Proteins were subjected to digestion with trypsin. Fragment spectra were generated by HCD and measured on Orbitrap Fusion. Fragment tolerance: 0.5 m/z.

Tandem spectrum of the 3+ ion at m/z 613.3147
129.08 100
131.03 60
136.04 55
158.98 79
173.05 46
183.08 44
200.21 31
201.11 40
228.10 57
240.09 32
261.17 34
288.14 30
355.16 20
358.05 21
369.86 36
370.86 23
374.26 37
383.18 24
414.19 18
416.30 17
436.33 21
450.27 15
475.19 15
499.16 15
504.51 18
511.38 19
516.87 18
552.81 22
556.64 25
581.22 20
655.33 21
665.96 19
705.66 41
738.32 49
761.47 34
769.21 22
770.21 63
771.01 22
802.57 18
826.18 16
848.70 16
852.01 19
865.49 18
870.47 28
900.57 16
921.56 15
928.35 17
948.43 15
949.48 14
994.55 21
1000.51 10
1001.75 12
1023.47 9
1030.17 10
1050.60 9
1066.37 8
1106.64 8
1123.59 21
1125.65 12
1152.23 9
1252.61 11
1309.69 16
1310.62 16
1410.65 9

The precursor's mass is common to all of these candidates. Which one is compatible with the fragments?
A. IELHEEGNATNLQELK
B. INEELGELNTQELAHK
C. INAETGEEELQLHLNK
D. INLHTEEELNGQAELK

Best fit: C
b and y ion matches: 3 for A, 4 for B, 14 for C and 6 for D.

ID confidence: near certain
Assignments: 129.08 [y1-H2O] | 131.03 [y2++] | 200.21 [a2] | 228.10 [b2] | 261.17 [y2] | 374.26 [y3] | 511.38 [y4] | 655.33 [y11++ or b12-H2O++] | 705.66 [y12++] | 770.21 [y13++] | 865.49 [y7] | 994.55 [y8] | 1106.64 [y9-NH3] | 1123.59 [y9] | 1252.61 [y10] | 1309.69 [y11] | 1310.62 [y11 isotope] | 1410.65 [y12]